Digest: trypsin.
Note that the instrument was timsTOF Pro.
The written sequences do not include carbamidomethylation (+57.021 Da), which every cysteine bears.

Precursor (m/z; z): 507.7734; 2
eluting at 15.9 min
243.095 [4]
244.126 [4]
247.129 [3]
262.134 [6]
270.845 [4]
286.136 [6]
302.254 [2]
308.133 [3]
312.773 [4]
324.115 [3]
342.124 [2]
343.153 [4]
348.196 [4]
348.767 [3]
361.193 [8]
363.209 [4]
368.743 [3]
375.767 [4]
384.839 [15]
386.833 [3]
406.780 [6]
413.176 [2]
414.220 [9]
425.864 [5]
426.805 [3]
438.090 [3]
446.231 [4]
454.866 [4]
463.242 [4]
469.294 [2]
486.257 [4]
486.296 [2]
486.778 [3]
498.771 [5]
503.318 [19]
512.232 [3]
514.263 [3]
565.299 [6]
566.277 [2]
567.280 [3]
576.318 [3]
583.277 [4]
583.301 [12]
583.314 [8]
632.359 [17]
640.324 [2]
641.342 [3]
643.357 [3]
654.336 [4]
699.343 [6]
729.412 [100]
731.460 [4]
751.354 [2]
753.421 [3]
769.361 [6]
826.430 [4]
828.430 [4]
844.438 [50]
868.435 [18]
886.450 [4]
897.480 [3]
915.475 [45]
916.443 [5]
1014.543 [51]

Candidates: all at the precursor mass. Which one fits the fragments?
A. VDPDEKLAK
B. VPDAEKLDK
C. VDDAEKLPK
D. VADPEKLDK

Final answer: D, VADPEKLDK. b and y ions matched in the spectrum: 2 for A, 7 for B, 2 for C and 10 for D.

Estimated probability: 0.99
Peak assignments: 503.318 [y4]; 632.359 [y5]; 729.412 [y6]; 844.438 [y7]; 915.475 [y8]; 286.136 [b3]; 512.232 [b5]; 640.324 [b6]; 753.421 [b7]; 868.435 [b8]; 244.126 [y2-H2O]; 486.296 [y4-NH3]; 826.430 [y7-H2O]; 897.480 [y8-H2O]; 498.771 [precursor-H2O^2]; 1014.543 [precursor]; 486.257 [internal-EKLD]